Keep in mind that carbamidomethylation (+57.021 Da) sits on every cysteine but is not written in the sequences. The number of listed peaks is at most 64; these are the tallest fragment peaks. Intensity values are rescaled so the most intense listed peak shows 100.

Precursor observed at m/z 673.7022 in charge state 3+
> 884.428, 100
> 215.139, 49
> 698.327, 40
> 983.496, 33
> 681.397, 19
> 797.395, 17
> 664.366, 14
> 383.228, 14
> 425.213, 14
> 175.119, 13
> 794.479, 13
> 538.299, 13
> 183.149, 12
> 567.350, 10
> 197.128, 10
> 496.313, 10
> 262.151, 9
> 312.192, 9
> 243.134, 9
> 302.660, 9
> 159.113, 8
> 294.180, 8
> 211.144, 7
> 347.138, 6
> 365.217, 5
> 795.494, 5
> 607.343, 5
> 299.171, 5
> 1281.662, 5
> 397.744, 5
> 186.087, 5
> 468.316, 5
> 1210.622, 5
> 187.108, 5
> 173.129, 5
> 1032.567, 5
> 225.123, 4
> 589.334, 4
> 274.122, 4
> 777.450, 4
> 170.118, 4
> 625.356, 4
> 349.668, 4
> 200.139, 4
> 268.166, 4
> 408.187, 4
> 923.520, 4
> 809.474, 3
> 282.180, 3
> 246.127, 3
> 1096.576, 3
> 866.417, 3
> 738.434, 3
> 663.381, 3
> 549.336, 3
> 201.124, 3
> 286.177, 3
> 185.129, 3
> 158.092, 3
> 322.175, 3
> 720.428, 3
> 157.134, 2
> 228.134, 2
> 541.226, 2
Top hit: EIPLTALANLVSVCLYSR, 99%
Molecular formula: C90H151N23O27S
Theoretical neutral mass: 2018.0870 Da
Precursor mass error: -1.1 ppm
Intensity explained: 78%
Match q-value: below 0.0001
Protein's organism: Echinococcus multilocularis
Neutral mass: 2018.085 Da
Annotated peaks:
y1	175.119
y2	262.151
y3	425.213
y4	538.299
y5	698.327
y5^2+	349.668
y6	797.395
y7	884.428
y8	983.496
y9	1096.576
y10	1210.622
y11	1281.662
b2	243.134
b6	625.356
b7	738.434
b8	809.474
b9	923.520
y1-17	158.092
y3-17	408.187
y7-18	866.417
b2-18	225.123
b3-18	322.175
b6-18	607.343
b7-18	720.428
a2	215.139
a3	312.192
internal AL-28	157.134
internal VS-28	159.113
internal IP-28	183.149
internal AL	185.129
internal AN	186.087
internal VS	187.108
internal NL-28	200.139
internal IP	211.144
internal NL	228.134
internal CL-28	246.127
internal LTA-18	268.166
internal CL	274.122
internal LTA	286.177
internal LAN	299.171
internal SVC	347.138
internal PLTA	383.228
internal PLTAL	496.313
internal PLTALA	567.350

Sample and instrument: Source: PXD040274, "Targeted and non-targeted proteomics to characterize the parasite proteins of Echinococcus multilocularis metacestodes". Sample organism: Echinococcus multilocularis. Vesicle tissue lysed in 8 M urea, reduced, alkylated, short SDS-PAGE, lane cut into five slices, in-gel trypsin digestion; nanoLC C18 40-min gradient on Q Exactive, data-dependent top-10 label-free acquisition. Proteins were proteolysed with trypsin. Fragmentation was done with HCD.